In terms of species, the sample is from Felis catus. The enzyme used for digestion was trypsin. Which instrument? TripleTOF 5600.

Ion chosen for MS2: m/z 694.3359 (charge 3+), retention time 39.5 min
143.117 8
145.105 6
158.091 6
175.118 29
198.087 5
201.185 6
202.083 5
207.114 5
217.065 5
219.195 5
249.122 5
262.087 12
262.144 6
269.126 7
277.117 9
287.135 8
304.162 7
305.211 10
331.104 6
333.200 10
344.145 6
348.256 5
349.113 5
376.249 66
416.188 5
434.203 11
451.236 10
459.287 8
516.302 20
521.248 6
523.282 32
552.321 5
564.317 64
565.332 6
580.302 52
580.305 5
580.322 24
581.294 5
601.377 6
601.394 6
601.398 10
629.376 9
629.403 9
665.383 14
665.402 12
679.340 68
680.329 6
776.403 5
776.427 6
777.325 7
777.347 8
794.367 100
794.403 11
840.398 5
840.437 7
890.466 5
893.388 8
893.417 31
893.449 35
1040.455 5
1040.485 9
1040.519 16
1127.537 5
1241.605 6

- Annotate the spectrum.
  158.091 y1-NH3, 175.118 y1, 287.135 y2-NH3, 304.162 y2, 305.211 whole tag, 348.256 a1, 376.249 b1, 434.203 y3-NH3, 451.236 y3, 459.287 b2-CH4SO, 523.282 b2, 564.317 y4, 679.340 y5

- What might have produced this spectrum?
  (+304.21)-AM(+15.99)SIMNSFVTDIFER
Est. probability: 95%